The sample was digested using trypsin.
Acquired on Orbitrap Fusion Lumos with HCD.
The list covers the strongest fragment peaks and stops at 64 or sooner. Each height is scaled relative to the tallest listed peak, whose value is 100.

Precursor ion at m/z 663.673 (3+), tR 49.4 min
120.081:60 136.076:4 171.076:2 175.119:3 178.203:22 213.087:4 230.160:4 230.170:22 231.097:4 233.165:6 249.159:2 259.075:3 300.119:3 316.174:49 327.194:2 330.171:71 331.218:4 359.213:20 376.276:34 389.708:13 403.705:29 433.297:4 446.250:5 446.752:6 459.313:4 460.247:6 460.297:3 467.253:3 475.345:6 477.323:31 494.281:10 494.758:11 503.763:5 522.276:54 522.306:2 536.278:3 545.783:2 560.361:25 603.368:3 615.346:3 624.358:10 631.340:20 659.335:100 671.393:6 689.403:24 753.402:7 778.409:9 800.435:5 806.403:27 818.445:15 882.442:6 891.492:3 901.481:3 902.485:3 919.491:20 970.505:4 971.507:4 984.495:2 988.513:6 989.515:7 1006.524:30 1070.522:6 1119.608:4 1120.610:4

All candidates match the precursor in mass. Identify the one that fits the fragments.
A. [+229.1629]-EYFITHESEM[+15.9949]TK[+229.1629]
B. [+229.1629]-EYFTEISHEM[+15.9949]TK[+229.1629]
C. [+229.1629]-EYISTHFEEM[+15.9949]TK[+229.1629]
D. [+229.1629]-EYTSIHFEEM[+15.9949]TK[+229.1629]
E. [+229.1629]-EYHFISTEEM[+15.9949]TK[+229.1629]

Option E. The counts of b and y ions that match are 6 for A, 7 for B, 7 for C, 7 for D and 16 for E.

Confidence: 99%
Assignments: {"120.081": "Imm-F", "136.076": "Imm-Y", "213.087": "internal-TE-18", "230.160": "y2-18^2", "230.170": "intact tag", "231.097": "internal-TE", "330.171": "b3^2", "331.218": "a1", "359.213": "b1", "376.276": "y1", "403.705": "b4^2", "459.313": "y2-18", "460.247": "b5^2", "460.297": "y2-17", "477.323": "y2", "494.281": "a2", "494.758": "b6-18^2", "503.763": "b6^2", "522.276": "b2", "560.361": "y3-64", "624.358": "y3", "631.340": "a3", "659.335": "b3", "689.403": "y4-64", "753.402": "y4", "778.409": "a4", "806.403": "b4", "818.445": "y5-64", "882.442": "y5", "891.492": "a5", "901.481": "b5-18", "902.485": "b5-18 iso1", "919.491": "b5", "988.513": "b6-18", "989.515": "b6-18 iso1", "1006.524": "b6", "1070.522": "y7", "1119.608": "y8-64", "1120.610": "y8-64 iso1"}